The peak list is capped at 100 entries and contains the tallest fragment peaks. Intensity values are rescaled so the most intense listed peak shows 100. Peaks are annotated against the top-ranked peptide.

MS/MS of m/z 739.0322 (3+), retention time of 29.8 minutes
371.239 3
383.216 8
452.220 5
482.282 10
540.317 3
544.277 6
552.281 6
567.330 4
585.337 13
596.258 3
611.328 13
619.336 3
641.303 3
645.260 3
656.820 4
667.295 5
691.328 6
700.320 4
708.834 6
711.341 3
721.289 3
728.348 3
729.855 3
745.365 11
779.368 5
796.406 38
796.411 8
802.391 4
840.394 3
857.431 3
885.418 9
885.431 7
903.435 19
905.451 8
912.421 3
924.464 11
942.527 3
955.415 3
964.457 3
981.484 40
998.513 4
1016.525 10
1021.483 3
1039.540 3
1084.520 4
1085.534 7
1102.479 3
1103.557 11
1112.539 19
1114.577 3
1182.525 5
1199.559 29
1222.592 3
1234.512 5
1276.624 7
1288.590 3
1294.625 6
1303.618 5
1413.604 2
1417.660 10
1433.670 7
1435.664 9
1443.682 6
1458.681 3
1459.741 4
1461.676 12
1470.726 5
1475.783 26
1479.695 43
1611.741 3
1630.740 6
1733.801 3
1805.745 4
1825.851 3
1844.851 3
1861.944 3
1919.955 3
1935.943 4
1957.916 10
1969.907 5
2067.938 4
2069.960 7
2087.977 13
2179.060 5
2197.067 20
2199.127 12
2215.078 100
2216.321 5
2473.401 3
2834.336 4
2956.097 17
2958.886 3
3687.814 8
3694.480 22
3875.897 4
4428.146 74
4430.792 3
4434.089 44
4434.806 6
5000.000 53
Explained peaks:
  383.216 y3 +HAR
  482.282 y4 +V
  611.328 y5 +E
  796.406 y7 +GQ
  924.464 y8 +Q
  981.484 y9 +G
  1112.539 y10 +M
  1199.559 y11 +S
  656.820 y12^2 +I
  1470.726 y14 +GT
  1630.740 y15 +C(+57.02)
  1844.851 y17 +TI
  585.337 b5
  745.365 b6 +C(+57.02)
  802.391 b7 +G
  903.435 b8 +T
  452.220 b8^2
  1016.525 b9 +I
  1103.557 b10 +S
  552.281 b10^2
  1733.801 b16
  1969.907 b18 +VH
  779.368 y7-NH3
  964.457 y9-NH3
  1182.525 y11-NH3
  1294.625 y12-H2O
  2069.960 y19-NH3
  567.330 b5-H2O
  728.348 b6-NH3
  885.431 b8-H2O
  998.513 b9-H2O
  1085.534 b10-H2O
  1458.681 b14-H2O
  729.855 b14-H2O^2
  2215.078 prec
Interpretation: KQNTIC(+57.02)GTISMGQGQEVHAR, secure
Modified residues: carbamidomethylation on C6
Share of listed intensity explained: 43%
Measured neutral mass: 2214.075 Da
Order taken from the database: K1-N3, T4-I5, G14-Q15, A19-R20

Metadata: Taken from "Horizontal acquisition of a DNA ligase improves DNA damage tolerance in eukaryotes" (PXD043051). Species of origin: Adineta vaga. Conditions of this sample: material: whole animal soluble protein extract. The digestion used trypsin. Source instrument: timsTOF Pro.